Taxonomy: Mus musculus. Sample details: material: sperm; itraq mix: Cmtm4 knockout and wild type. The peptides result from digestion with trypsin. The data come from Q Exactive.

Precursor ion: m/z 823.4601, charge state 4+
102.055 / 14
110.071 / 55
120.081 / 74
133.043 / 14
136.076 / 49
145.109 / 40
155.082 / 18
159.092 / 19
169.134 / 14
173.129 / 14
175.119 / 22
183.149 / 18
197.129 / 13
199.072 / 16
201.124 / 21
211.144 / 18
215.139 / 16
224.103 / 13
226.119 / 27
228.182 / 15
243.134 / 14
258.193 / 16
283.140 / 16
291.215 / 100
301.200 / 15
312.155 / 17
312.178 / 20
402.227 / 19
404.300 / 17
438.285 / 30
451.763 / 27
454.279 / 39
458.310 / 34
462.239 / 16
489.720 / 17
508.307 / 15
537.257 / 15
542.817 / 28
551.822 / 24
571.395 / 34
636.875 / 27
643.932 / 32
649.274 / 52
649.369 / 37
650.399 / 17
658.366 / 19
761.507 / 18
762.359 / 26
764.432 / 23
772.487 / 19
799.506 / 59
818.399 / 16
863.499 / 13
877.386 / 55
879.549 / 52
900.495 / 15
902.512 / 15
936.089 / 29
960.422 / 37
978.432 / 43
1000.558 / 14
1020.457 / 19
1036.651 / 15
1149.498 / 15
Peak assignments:
m/z 102.06: immonium E
m/z 120.08: immonium F
m/z 133.04: immonium C(cam)
m/z 145.11: cleaved tag
m/z 291.22: y1
m/z 438.29: y2
m/z 643.93: y8^2
m/z 649.27: b4
m/z 761.51: y5
m/z 762.36: b5
m/z 772.49: y11^2
m/z 877.39: b6
m/z 879.55: y13^2
m/z 936.09: y14^2
m/z 960.42: b7-H2O
m/z 978.43: b7
Sequence: (+144.10)-QTC(+57.02)DLDTLESLLLTAADRPK(+144.10)PLLFK(+144.10)
Probability correct: 90%
Modifications: an iTRAQ 4-plex tag on the N-terminus, carbamidomethylation on C3, an iTRAQ 4-plex tag on K20 and an iTRAQ 4-plex tag on K25; Molecular formula: C139[13C]9H248N35[15N]3O43S; Calculated mass: 3289.8321 Da; Protein: UDP-glucose:glycoprotein glucosyltransferase 1 (Uggt1, Q6P5E4); Organism: Mus musculus; Order not shown by the fragments: Q1-D4, L8-L11, L13-T14, A15-D17, R18-K20, P21-L23